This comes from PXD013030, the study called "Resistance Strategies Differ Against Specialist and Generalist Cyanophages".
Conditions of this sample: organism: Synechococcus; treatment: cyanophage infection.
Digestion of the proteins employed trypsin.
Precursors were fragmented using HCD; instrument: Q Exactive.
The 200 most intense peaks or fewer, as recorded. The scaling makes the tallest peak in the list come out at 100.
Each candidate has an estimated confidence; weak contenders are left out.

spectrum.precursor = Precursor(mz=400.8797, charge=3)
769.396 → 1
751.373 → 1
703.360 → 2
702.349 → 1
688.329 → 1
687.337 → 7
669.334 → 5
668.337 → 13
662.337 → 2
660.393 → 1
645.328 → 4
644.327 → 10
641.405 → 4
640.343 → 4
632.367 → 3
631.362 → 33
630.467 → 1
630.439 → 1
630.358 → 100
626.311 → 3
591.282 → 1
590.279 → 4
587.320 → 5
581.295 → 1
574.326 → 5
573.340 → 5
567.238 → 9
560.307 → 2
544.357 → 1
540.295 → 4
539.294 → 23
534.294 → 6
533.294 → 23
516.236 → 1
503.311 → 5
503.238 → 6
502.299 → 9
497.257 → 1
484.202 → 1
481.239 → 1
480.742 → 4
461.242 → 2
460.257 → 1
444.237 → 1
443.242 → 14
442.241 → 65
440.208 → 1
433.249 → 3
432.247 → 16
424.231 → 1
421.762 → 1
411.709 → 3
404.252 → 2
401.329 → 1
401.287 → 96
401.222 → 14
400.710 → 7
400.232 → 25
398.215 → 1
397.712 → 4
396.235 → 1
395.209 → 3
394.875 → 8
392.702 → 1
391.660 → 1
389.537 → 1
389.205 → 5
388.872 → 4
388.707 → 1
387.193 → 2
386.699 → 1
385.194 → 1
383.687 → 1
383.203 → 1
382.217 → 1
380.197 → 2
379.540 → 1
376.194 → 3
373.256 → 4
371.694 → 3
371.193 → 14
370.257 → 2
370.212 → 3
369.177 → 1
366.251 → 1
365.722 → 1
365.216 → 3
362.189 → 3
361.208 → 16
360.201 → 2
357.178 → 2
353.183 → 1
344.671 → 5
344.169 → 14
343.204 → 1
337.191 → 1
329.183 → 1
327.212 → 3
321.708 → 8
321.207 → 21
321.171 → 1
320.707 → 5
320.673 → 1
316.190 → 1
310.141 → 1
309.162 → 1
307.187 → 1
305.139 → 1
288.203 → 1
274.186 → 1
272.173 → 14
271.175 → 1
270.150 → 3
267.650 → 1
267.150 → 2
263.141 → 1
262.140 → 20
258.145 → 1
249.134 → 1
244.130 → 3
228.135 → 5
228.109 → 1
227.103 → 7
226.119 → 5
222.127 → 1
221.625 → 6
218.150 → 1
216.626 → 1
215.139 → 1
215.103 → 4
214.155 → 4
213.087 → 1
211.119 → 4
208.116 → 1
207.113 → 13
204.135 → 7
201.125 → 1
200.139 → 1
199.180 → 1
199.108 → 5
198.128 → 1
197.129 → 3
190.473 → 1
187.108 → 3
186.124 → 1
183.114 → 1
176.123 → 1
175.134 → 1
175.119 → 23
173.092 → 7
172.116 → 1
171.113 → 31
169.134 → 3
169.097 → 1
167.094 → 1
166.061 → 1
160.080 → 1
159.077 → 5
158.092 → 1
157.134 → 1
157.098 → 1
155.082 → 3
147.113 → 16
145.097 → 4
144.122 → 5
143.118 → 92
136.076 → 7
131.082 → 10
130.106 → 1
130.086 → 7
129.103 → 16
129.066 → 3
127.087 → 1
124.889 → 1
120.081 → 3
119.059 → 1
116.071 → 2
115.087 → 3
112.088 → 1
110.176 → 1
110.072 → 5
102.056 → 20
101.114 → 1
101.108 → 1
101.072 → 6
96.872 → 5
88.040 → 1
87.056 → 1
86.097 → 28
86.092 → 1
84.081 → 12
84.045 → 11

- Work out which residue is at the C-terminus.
  Residue: lysine (K).

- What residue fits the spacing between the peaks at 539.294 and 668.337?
  Observed 129.043, residue mass 129.043, matched to glutamate (E).

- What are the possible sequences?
  ARVDPETAVDK
Estimated confidence: 99%

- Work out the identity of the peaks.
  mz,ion
147.11,y1 +K
262.14,y2 +D
361.21,y3 +V
432.25,y4 +A
216.63,y4^2+
533.29,y5 +T
267.15,y5^2+
662.34,y6 +E
380.20,y7^2+ +P
327.21,b3 +ARV
442.24,b4 +D
221.63,b4^2+
539.29,b5 +P
270.15,b5^2+
668.34,b6 +E
385.19,b7^2+ +T
129.10,y1-H2O
130.09,y1-NH3
244.13,y2-H2O
258.15,y5-H2O^2+
644.33,y6-H2O
371.19,y7-H2O^2+
211.12,b2-NH3
424.23,b4-H2O
751.37,b7-H2O
376.19,b7-H2O^2+
411.71,b8-H2O^2+
461.24,b9-H2O^2+
640.34,a6
394.88,precursor-H2O^3+
84.05,immonium E-H2O
84.08,immonium K-NH3
88.04,immonium D
101.11,immonium K
102.06,immonium E
112.09,immonium R-NH3
130.11,y1-H2O iso1
222.13,b4^2+ iso1
263.14,y2 iso1
267.65,y5^2+ iso1
371.69,y7-H2O^2+ iso1
395.21,precursor-H2O^3+ iso1
433.25,y4 iso1
443.24,b4 iso1
534.29,y5 iso1
540.30,b5 iso1
645.33,y6-H2O iso1
669.33,b6 iso1

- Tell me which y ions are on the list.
  y1, y2, y3, y4, y5, y6 and y7.